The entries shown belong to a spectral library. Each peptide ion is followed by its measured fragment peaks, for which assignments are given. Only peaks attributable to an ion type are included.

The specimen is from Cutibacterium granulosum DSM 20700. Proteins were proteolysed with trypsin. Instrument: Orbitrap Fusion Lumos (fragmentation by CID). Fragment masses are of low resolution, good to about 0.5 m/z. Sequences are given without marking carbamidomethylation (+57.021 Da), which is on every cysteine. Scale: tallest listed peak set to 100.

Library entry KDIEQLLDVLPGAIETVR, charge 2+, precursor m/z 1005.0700
504.22 ... 16 <y4> | 710.36 ... 21 <b6-NH3> | 840.53 ... 15 <b7> | 842.56 ... 100 <y8> | 843.55 ... 32 <y8 isotope> | 955.72 ... 60 <y9> | 995.89 ... 45 <precursor-H2O++> | 1054.65 ... 57 <y10 or b9> |
1167.76 ... 78 <b10> | 1168.70 ... 30 <b10 isotope> | 1169.74 ... 47 <y11> | 1282.82 ... 27 <y12> | 1283.87 ... 17 <y12 isotope> | 1395.77 ... 16 <y13> | 1396.88 ... 11 <y13 isotope> | 1506.89 ... 11 <y14-NH3>
Estimated confidence: high, 99%

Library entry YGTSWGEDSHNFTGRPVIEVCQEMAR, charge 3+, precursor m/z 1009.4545
377.11 ... 37 <y3> | 488.27 ... 20 <y4-H2O> | 577.15 ... 43 <b5-H2O> | 712.13 ... 16 <b19+++> | 744.47 ... 38 <y12++> | 772.90 ... 43 <y13++> | 781.26 ... 17 <b7> | 794.50 ... 26 <y6> |
823.44 ... 48 <y14++> | 839.51 ... 27 <b15-H2O++> | 848.59 ... 33 <b15++> | 893.38 ... 65 <y7> | 894.35 ... 40 <y7 isotope> | 896.32 ... 34 <b8> | 897.37 ... 73 <y15++ or b16++> | 1022.39 ... 39 <y8> |
1066.12 ... 75 <y18++> | 1120.65 ... 33 <b10> | 1121.61 ... 17 <b10 isotope> | 1135.68 ... 18 <y9> | 1188.09 ... 19 <y20++ or b21-H2O++> | 1216.90 ... 100 <y21++> | 1234.55 ... 23 <y10 or b11> | 1331.83 ... 61 <y11> |
1332.78 ... 38 <y11 isotope> | 1381.74 ... 36 <b12> | 1382.63 ... 15 <b12 isotope> | 1391.42 ... 24 <b24++>
Estimated confidence: high, 99%